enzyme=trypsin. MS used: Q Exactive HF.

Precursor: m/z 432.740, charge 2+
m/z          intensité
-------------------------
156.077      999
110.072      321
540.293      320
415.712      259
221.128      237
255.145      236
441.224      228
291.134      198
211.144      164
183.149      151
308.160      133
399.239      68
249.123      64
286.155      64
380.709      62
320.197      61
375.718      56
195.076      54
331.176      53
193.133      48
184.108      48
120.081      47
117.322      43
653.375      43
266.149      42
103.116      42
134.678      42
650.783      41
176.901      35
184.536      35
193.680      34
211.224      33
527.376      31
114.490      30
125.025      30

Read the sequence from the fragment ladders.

Precursor record: m/z 432.740 | charge 2+ | neutral mass 863.465 Da.

Series: y; read from: C-terminus; start: water plus a proton (19.018):
y1 156.077: +137.059 = H
y2 255.145: +99.068 = V
y3 441.224: +186.079 = W
y4 540.293: +99.069 = V
y5 653.375: +113.082 = L/I
Delta (MH+ - last y): 211.10 = a gap that fits N + P (order open)

Sequence with mass gaps: [gap 211.10]LVWVH. Read L as L or I.

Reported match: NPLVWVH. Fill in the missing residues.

211.10 = NP (calculated 211.096)
Total: 863.465 Da calculated, 863.465 Da from the precursor.

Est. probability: 0.99
Fragment ions:
ion	m/z
imm(H)	110.072
y1	156.077
int(PL-CO)	183.149
a2	184.108
b2-NH3	195.076
int(PL)	211.144
y2	255.145
int(VW)	286.155
b3-NH3	308.160
y6²⁺	375.718
int(LVW)	399.239
y3	441.224
y4	540.293
y5	653.375